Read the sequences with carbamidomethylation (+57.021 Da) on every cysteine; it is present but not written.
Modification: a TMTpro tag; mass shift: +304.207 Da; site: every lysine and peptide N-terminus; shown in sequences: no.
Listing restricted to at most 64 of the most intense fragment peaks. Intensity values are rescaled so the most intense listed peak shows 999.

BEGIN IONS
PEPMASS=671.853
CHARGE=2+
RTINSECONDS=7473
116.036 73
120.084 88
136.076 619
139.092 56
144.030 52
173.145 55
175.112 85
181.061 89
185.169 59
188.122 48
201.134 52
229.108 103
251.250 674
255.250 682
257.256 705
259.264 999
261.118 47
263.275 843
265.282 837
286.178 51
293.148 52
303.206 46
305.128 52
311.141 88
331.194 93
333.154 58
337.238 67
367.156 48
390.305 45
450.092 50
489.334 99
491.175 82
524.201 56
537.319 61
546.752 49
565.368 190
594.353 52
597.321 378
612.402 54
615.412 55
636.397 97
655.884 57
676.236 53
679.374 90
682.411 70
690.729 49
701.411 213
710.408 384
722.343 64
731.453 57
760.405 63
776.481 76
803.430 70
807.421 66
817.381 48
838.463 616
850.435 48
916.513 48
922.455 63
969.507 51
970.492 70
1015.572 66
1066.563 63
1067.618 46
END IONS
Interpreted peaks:
ion	m/z
y2	261.118
b2	597.321
b3	710.408
b4	838.463
b5	969.507
y1-NH3	116.036
a3	682.411
immonium Y	136.076
Rank 1: EYLQMLQN
Probability correct: 0.95
Molecular formula: C53[13C]7H96N12[15N]2O18S | Explained intensity: 21% | Backbone bonds with an ion: 5 of 7 | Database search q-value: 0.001 | Stretches of unproven order: E1-Y2, Q7-N8

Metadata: Sample: Cricetulus griseus. Experimental condition: run type: fraction series; strain: CHO-K1 GS; material: cells; extract: tryptic peptides, high pH reversed-phase fraction; fraction: fraction 2. Proteins were digested with trypsin. Acquisition instrument: timsTOF Pro.